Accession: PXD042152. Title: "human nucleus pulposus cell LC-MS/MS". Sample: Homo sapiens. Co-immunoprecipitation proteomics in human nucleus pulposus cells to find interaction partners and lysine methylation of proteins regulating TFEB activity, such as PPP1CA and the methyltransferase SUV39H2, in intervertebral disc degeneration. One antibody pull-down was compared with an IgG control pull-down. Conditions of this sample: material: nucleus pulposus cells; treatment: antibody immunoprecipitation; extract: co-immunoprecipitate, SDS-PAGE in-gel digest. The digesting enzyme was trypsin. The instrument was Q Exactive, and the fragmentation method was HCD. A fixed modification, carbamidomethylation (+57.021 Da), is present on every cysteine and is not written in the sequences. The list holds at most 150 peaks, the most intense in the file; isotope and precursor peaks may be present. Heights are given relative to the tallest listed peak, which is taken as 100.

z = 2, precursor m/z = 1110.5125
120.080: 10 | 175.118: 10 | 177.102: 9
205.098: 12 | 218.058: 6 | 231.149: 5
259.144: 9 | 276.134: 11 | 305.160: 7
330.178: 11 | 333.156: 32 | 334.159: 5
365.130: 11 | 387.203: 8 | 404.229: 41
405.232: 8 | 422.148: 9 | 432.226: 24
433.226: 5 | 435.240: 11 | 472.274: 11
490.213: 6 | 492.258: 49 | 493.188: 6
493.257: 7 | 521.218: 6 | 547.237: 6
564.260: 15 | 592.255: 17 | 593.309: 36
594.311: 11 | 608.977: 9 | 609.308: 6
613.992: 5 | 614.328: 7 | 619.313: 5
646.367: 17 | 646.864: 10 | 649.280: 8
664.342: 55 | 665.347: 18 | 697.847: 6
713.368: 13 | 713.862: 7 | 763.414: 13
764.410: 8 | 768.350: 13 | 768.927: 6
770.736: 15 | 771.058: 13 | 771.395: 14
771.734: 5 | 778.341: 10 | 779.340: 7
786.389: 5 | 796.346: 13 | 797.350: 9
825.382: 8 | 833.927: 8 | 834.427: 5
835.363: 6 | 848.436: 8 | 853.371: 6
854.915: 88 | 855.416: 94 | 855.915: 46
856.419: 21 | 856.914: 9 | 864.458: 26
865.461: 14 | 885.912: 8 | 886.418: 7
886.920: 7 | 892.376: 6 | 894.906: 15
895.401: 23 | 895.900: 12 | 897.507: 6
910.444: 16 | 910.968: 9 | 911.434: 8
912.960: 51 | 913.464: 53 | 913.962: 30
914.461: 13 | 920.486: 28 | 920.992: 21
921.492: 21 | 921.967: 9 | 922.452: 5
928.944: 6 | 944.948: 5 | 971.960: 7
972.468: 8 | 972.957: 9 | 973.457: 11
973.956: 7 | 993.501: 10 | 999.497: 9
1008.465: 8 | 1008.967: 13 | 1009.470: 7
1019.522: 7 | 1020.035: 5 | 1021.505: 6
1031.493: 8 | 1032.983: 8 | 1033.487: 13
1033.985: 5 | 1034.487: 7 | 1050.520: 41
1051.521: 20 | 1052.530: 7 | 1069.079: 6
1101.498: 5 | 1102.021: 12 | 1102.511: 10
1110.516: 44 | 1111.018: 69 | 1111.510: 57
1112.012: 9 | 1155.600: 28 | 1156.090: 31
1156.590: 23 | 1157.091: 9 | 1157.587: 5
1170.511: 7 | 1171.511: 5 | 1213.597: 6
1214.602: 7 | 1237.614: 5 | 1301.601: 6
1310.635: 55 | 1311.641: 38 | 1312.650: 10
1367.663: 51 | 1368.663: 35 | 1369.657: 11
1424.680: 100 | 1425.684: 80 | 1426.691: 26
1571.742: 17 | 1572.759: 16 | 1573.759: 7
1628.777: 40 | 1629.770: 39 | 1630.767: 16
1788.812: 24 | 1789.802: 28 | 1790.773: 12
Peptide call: GFAGVCGFGGPYGETVATGPYR (0.99)
Theoretical neutral mass: 2219.0106 Da | Error: -0.1 ppm | Share of listed intensity explained: 58% | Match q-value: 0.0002 | Organism: Homo sapiens
Ion assignments: y1 = 175.118, y3 = 435.240, y4 = 492.258, y5 = 593.309, y6 = 664.342, y7 = 763.414, y8 = 864.458, y9 = 993.501, y10 = 1050.520, y11 = 1213.597, y12 = 1310.635, y13 = 1367.663, y14 = 1424.680, y15 = 1571.742, y15^2 = 786.389, y16 = 1628.777, y17 = 1788.812, y17^2 = 894.906, y19^2 = 972.957, y20^2 = 1008.465, b2 = 205.098, b3 = 276.134, b4 = 333.156, b5 = 432.226, b6 = 592.255, b7 = 649.280, b8 = 796.346, b9 = 853.371, b12 = 1170.511, y10-NH3 = 1033.487, y17-H2O^2 = 885.912, b8-H2O = 778.341, b9-H2O = 835.363, b10-H2O = 892.376, a2 = 177.102, a4 = 305.160, a5 = 404.229, a6 = 564.260, a8 = 768.350, p-H2O^2 = 1101.498, p-NH3^2 = 1102.021, p^2 = 1110.516, internal CG = 218.058, internal CGF = 365.130, internal CGFG = 422.148, immonium F = 120.080, b4 iso1 = 334.159, a5 iso1 = 405.232, b5 iso1 = 433.226, y4 iso1 = 493.257, y5 iso1 = 594.311, y6 iso1 = 665.347, b8-H2O iso1 = 779.340, b8 iso1 = 797.350, y8 iso1 = 865.461, y17-H2O^2 iso1 = 886.418, y17-H2O^2 iso2 = 886.920, y17^2 iso1 = 895.401, y17^2 iso2 = 895.900, y19^2 iso1 = 973.457, y19^2 iso2 = 973.956, y20^2 iso1 = 1008.967, y20^2 iso2 = 1009.470, y10-NH3 iso1 = 1034.487, y10 iso1 = 1051.521, y10 iso2 = 1052.530, p^2 iso1 = 1111.018, b12 iso1 = 1171.511, y11 iso1 = 1214.602, y12 iso1 = 1311.641, y12 iso2 = 1312.650, y13 iso1 = 1368.663, y13 iso2 = 1369.657, y14 iso1 = 1425.684, y14 iso2 = 1426.691, y16 iso1 = 1629.770, y16 iso2 = 1630.767, y17 iso1 = 1789.802